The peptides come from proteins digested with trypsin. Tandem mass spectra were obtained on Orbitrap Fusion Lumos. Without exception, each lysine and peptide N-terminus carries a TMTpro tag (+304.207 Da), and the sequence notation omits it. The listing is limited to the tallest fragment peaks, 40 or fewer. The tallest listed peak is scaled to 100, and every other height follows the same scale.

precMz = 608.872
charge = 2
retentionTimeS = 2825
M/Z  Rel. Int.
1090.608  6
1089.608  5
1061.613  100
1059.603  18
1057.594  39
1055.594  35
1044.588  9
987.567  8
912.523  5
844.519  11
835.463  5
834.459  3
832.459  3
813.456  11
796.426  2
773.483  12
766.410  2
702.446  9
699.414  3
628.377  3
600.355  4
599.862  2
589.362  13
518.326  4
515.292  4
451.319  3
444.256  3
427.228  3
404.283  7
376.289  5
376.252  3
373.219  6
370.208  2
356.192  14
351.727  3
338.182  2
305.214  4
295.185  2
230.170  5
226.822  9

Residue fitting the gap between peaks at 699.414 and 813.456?
The gap comes to 114.042. The residue that fits is asparagine (N), residue mass 114.043.

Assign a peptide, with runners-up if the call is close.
{"VNAIAAPTR": 0.99}

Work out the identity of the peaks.
305.21 cleaved tag, 356.19 y3-NH3, 370.21 internal NAIA, 373.22 y3, 376.29 a1, 404.28 b1, 427.23 y4-NH3, 444.26 y4, 515.29 y5, 518.33 b2, 589.36 b3, 599.86 prec-H2O++, 600.36 prec-NH3++, 628.38 y6, 699.41 y7, 702.45 b4, 773.48 b5, 796.43 y8-NH3, 813.46 y8, 844.52 b6

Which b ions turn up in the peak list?
b1, b2, b3, b4, b5 and b6.

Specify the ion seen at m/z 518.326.
The signal at m/z 518.326 is annotated b2: the first 2 residues (VN), charge 1+.